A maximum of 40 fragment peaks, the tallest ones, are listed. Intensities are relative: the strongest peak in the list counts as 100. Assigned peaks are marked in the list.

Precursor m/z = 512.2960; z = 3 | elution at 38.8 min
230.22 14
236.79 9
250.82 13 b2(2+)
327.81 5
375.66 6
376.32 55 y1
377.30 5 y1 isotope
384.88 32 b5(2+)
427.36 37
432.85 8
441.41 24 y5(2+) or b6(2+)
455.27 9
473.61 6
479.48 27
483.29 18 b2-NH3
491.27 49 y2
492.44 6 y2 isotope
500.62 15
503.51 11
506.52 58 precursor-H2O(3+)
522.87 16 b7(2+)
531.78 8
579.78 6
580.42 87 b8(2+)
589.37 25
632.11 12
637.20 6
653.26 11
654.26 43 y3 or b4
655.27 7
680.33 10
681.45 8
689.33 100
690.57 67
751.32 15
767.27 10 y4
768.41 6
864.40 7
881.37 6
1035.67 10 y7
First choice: [TMT6plex]-RNPGNLYDK[TMT6plex]
Assignment confidence: very strong
Bonds covered: 4 of 8; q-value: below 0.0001; Source protein: Dolichyl-diphosphooligosaccharide--protein glycosyltransferase subunit STT3B (Stt3b, Q3TDQ1)

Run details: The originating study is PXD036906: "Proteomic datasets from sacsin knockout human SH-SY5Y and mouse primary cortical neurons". The sample derives from Mus musculus. The study asks how loss of sacsin, the protein mutated in the inherited cerebellar ataxia ARSACS, causes cellular deficits. Sacsin knockout and wild type human SH-SY5Y cells and mouse primary cortical neurons were profiled by proteome, phosphoproteome, kinome and surfaceome analyses. The single run here is a TMT-multiplexed primary neuron proteome search result that combines both genotypes. Proteins were subjected to digestion with trypsin. MS/MS fragmentation: CID. Fragment masses are of low resolution, good to about 0.5 m/z.